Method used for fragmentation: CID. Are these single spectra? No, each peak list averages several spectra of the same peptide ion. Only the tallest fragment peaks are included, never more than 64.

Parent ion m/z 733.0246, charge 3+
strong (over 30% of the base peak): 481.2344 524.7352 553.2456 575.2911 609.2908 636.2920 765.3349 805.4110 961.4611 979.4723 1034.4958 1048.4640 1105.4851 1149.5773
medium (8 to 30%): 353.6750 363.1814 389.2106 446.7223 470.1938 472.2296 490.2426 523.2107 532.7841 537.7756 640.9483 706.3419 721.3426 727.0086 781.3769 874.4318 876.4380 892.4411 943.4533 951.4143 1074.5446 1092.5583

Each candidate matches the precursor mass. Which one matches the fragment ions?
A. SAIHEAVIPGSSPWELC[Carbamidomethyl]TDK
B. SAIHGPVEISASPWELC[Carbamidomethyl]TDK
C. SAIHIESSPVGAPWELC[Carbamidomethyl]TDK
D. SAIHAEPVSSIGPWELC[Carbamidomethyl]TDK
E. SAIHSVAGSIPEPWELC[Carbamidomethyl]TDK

D

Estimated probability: 0.99
Marked peaks:
* 353.6750 = b7(2+)
* 363.1814 = y3
* 446.7223 = b9(2+)
* 470.1938 = int GPWE
* 481.2344 = b10-18(2+)
* 490.2426 = b10(2+)
* 523.2107 = y4
* 524.7352 = y8(2+)
* 537.7756 = b11-18(2+)
* 553.2456 = y9(2+)
* 575.2911 = b12(2+)
* 609.2908 = b6
* 636.2920 = y5
* 706.3419 = b7
* 727.0086 = precursor-18(3+)
* 765.3349 = y6
* 781.3769 = b15(2+)
* 805.4110 = b8
* 874.4318 = b9-18
* 892.4411 = b9
* 951.4143 = y7
* 961.4611 = b10-18
* 979.4723 = b10
* 1048.4640 = y8
* 1074.5446 = b11-18
* 1092.5583 = b11
* 1105.4851 = y9
* 1149.5773 = b12